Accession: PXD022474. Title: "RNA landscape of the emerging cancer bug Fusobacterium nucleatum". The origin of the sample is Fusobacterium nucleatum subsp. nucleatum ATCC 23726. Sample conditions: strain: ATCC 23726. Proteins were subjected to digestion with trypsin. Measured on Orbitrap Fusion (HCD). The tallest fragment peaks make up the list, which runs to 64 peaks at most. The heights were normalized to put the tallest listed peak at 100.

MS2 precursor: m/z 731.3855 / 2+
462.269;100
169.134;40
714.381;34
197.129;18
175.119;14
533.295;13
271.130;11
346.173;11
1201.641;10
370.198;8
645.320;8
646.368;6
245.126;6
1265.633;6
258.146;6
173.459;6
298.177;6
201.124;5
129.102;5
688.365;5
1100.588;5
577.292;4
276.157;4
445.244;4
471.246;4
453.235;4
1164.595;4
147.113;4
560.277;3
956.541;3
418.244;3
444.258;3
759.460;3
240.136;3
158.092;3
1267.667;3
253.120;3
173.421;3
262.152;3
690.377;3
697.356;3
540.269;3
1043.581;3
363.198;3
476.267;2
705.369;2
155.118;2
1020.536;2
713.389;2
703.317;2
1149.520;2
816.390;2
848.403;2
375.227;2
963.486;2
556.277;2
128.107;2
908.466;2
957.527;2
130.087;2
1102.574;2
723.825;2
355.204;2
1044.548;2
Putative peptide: PVTGSGGM(+15.99)LIGTVEK (very high, 99%)
Modifications: oxidation on M8 | Elemental formula: C62H108N16O22S | Calculated monoisotopic mass: 1460.7545 Da | Mass error: +1.3 ppm | Matched intensity: 35% | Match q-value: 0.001 | Source protein: L-erythro-3,5-diaminohexanoate dehydrogenase (kdd, Q8RHX3) | Measured neutral mass: 1460.756 Da | Residues whose order the peaks leave open: P1-V2
Fragment matches: y1+ = 147.113 | y2+ = 276.157 | y3+ = 375.227 | y4+ = 476.267 | y5+ = 533.295 | y6+ = 646.368 | y7+ = 759.460 | y10+ = 1020.536 | y12+ = 1164.595 | y13+ = 1265.633 | b2+ = 197.129 | b3+ = 298.177 | b4+ = 355.204 | b7+ = 556.277 | b8+ = 703.317 | b9+ = 816.390 | y1-H2O+ = 129.102 | y1-NH3+ = 130.087 | y2-H2O+ = 258.146 | y8-NH3++ = 445.244 | y10-CH4SO+ = 956.541 | y11-CH4SO+ = 1043.581 | y13-CH4SO+ = 1201.641 | a2+ = 169.134